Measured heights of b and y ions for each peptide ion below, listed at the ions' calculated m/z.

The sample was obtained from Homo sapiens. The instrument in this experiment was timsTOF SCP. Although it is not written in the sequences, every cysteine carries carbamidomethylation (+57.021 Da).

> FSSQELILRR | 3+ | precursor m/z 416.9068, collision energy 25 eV
335.740 : 223 <y5++>;
400.261 : 336 <y6++>;
444.304 : 192 <y3>;
464.290 : 318 <y7++>;
507.806 : 328 <y8++>;
551.322 : 999 <y9++>;
557.388 : 251 <y4>;
579.241 : 287 <b5>;
799.515 : 213 <y6>;
927.573 : 215 <y7>

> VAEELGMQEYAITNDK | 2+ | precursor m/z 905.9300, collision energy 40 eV
262.140 : 999 <y2>;
376.183 : 514 <y3>;
429.198 : 581 <b4>;
477.230 : 525 <y4>;
542.282 : 728 <b5>;
590.314 : 310 <y5>;
824.415 : 469 <y7>;
858.403 : 265 <b8>;
953.457 : 722 <y8>;
1081.516 : 293 <y9>;
1212.557 : 406 <y10>;
1269.578 : 68 <y11>

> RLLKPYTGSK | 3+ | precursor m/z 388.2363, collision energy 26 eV
270.192 : 999 <b2>;
291.166 : 301 <y3>;
304.716 : 607 <b5++>;
326.669 : 435 <y6++>;
383.277 : 344 <b3>;
392.214 : 465 <y4>;
508.798 : 534 <b9++>;
511.371 : 771 <b4>;
555.277 : 504 <y5>;
652.330 : 388 <y6>;
780.425 : 228 <y7>

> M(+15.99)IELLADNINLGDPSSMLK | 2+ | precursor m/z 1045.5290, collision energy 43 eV
390.169 : 739 <b3>;
391.237 : 999 <y3>;
478.269 : 795 <y4>;
503.253 : 606 <b4>;
616.337 : 488 <b5>;
662.354 : 669 <y6>;
687.375 : 346 <b6>;
802.401 : 440 <b7>;
834.403 : 425 <y8>;
916.444 : 787 <b8>;
947.487 : 378 <y9>;
1061.530 : 252 <y10>

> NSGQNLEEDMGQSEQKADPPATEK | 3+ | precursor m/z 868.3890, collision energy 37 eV
259.104 : 254 <b3>;
387.162 : 723 <b4>;
501.205 : 648 <b5>;
607.307 : 902 <y11++>;
614.289 : 330 <b6>;
642.346 : 999 <y6>;
650.823 : 475 <y12++>;
714.852 : 545 <y13++>;
743.332 : 524 <b7>;
743.363 : 524 <y14++>;
757.373 : 330 <y7>;
808.883 : 351 <y15++>;
828.410 : 437 <y8>;
866.396 : 410 <y16++>;
872.374 : 443 <b8>;
923.897 : 167 <b17++>;
930.918 : 740 <y17++>;
981.411 : 648 <b18++>;
987.401 : 335 <b9>;
995.439 : 783 <y18++>;
1051.981 : 524 <y19++>;
1084.563 : 421 <y10>;
1109.002 : 529 <y20++>;
1113.982 : 49 <b21++>;
1201.542 : 524 <y22++>;
1303.522 : 167 <b12>

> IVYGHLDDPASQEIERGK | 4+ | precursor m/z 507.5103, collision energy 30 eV
360.235 : 543 <y3>;
430.235 : 967 <y7++>;
457.224 : 661 <b8++>;
489.278 : 590 <y4>;
509.270 : 496 <y9++>;
557.796 : 999 <y10++>;
570.303 : 708 <b5>;
602.362 : 834 <y5>;
731.405 : 574 <y6>;
798.414 : 307 <b7>;
826.405 : 519 <y15++>;
859.463 : 275 <y7>;
946.495 : 841 <y8>;
1017.532 : 629 <y9>;
1081.531 : 346 <b10>

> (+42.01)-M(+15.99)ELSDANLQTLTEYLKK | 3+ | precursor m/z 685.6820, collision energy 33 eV
275.208 : 565 <y2>;
319.096 : 366 <b2>;
388.292 : 776 <y3>;
432.180 : 571 <b3>;
519.212 : 372 <b4>;
551.355 : 919 <y4>;
711.404 : 521 <y12++>;
768.917 : 527 <y13++>;
781.445 : 695 <y6>;
812.433 : 999 <y14++>;
819.319 : 285 <b7>;
868.975 : 571 <y15++>;
894.529 : 416 <y7>;
933.496 : 577 <y16++>;
995.577 : 397 <y8>;
1123.636 : 155 <y9>

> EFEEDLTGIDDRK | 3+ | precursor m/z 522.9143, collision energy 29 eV
209.624 : 555 <y3++>;
303.214 : 394 <y2>;
323.680 : 32 <y5++>;
352.190 : 487 <y6++>;
402.714 : 999 <y7++>;
406.161 : 272 <b3>;
418.241 : 809 <y3>;
459.256 : 304 <y8++>;
516.770 : 562 <y9++>;
533.268 : 648 <y4>;
535.203 : 215 <b4>;
581.291 : 587 <y10++>;
645.812 : 269 <y11++>;
646.352 : 276 <y5>;
650.230 : 165 <b5>;
703.373 : 827 <y6>;
804.421 : 326 <y7>;
917.505 : 326 <y8>;
1032.532 : 304 <y9>

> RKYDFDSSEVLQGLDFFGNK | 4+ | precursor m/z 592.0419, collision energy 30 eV
261.156 : 698 <y2>;
318.177 : 433 <y3>;
413.198 : 999 <b6++>;
465.246 : 415 <y4>;
500.230 : 819 <b8++>;
563.294 : 722 <b4>;
564.751 : 740 <b9++>;
612.314 : 361 <y5>;
614.286 : 427 <b10++>;
710.362 : 445 <b5>;
727.341 : 728 <y6>;
727.370 : 265 <y13++>;
734.857 : 559 <b12++>;
825.389 : 463 <b6>;
840.425 : 433 <y7>;
897.446 : 289 <y8>;
912.421 : 481 <b7>;
999.453 : 120 <b8>;
1025.505 : 518 <y9>;
1128.496 : 403 <b9>;
1138.589 : 554 <y10>

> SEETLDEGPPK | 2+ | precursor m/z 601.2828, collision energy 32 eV
217.082 : 195 <b2>;
244.166 : 239 <y2>;
341.218 : 379 <y3>;
346.124 : 163 <b3>;
398.240 : 179 <y4>;
447.172 : 300 <b4>;
527.282 : 770 <y5>;
560.256 : 195 <b5>;
642.309 : 426 <y6>;
675.283 : 89 <b6>;
755.393 : 586 <y7>;
804.326 : 160 <b7>;
856.441 : 592 <y8>;
985.484 : 999 <y9>

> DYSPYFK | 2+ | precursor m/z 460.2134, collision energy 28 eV
279.098 : 500 <b2>;
294.181 : 630 <y2>;
366.130 : 243 <b3>;
457.245 : 550 <y3>;
463.182 : 224 <b4>;
554.297 : 590 <y4>;
626.246 : 337 <b5>;
641.329 : 999 <y5>

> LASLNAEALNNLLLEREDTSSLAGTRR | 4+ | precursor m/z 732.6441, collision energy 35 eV
272.160 : 599 <b3>;
570.325 : 649 <b6>;
596.799 : 999 <y11++>;
673.410 : 939 <y6>;
674.850 : 500 <y12++>;
795.913 : 999 <y14++>

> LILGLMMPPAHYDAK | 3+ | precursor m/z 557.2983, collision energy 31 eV
227.175 : 530 <b2>;
333.177 : 490 <y3>;
397.281 : 464 <b4>;
401.198 : 721 <y7++>;
449.725 : 999 <y8++>;
496.240 : 363 <y4>;
580.765 : 590 <y10++>;
633.299 : 434 <y5>;
704.336 : 454 <y6>;
722.360 : 661 <y13++>;
801.389 : 136 <y7>;
898.442 : 484 <y8>;
1029.482 : 232 <y9>